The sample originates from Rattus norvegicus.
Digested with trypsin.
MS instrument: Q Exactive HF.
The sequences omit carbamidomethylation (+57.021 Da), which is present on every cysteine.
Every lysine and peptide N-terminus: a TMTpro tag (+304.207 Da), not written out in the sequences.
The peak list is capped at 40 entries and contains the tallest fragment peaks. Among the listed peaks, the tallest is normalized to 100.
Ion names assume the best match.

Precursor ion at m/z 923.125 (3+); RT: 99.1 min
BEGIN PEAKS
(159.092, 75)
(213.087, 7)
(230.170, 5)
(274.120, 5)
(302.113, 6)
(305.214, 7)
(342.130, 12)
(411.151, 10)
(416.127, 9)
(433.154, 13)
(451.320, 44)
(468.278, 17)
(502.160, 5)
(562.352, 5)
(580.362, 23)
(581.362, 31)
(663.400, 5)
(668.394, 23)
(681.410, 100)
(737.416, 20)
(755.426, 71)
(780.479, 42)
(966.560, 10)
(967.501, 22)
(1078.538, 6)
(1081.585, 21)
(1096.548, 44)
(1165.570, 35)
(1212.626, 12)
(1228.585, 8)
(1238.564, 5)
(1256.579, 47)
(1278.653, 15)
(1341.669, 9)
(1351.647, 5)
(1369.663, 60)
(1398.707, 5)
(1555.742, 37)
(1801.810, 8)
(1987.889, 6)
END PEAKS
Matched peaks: y1 (451.320); y2 (580.362); y3 (681.410); y4 (780.479); y5 (966.560); y6 (1081.585); y7 (1212.626); y8 (1398.707); b1 (468.278); b2 (581.362); b3 (668.394); b4 (755.426); b6 (967.501); b7 (1096.548); b8 (1256.579); b9 (1369.663); b10 (1555.742); b12 (1801.810); b13 (1987.889); y2-H2O (562.352); y3-H2O (663.400); b4-H2O (737.416); b7-H2O (1078.538); b8-H2O (1238.564); b9-H2O (1351.647); a8 (1228.585); a9 (1341.669); internal PD (213.087); internal CL (274.120); internal DW (302.113); internal PDE (342.130); internal WMD (433.154); internal PDEC (502.160); imm W (159.092); intact tag (305.214)
Best hit: YISSPDECLWMDWVTEK - 0.99
Calculated mass: 2766.3530 Da; Share of listed intensity explained: 92%; Bonds covered: 15 of 16; From protein: Metalloproteinase inhibitor 2 (Timp2, P30121); Residues: 165-181; Measured neutral mass: 2766.353 Da; Termini: one end was not made by the enzyme; Stretches of unproven order: P5-D6